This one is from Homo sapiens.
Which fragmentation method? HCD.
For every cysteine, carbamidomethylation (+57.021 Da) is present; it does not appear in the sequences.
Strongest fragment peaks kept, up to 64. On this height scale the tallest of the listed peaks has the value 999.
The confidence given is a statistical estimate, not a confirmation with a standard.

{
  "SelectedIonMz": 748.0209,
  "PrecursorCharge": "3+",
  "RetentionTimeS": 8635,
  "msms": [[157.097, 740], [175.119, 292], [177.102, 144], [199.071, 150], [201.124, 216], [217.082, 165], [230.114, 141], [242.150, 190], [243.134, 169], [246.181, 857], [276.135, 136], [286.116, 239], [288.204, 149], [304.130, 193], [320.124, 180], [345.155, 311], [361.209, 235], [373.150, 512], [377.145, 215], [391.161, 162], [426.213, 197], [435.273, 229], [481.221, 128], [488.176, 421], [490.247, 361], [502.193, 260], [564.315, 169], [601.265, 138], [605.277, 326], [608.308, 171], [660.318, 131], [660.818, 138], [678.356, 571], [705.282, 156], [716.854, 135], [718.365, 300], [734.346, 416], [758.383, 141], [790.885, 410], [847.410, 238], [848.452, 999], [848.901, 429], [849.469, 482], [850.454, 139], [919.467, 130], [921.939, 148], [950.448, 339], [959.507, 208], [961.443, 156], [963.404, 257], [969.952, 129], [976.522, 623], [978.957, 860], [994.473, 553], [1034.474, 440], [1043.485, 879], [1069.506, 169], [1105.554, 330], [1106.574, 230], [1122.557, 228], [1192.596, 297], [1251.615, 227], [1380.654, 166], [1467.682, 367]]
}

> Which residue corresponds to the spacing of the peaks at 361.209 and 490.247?
Gap of 129.038 observed, consistent with residue mass 129.043 for glutamate (E).

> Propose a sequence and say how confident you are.
1. GVEGGFDLSEEKFELDEDVK | 0.99

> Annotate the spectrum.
[(157.097, "b2"), (199.071, "int. SE-H2O"), (201.124, "int. LS"), (217.082, "int. SE"), (243.134, "int. EL"), (246.181, "y2"), (320.124, "int. GFD"), (361.209, "y3"), (377.145, "int. GGFD"), (391.161, "int. EGGF"), (490.247, "y4"), (605.277, "y5"), (718.365, "y6"), (734.346, "y12 2+"), (790.885, "y13 2+"), (847.410, "y7"), (921.939, "y15 2+"), (950.448, "y16 2+"), (969.952, "y17-H2O 2+"), (978.957, "y17 2+"), (994.473, "y8"), (1034.474, "y18-H2O 2+"), (1043.485, "y18 2+"), (1105.554, "y9-NH3"), (1122.557, "y9"), (1251.615, "y10"), (1380.654, "y11"), (1467.682, "y12")]

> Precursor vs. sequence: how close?
Theoretical m/z 748.0181; mass error +3.7 ppm.

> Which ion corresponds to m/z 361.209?
Peak at m/z 361.209, assigned y3: the last 3 residues (DVK), charge 1+.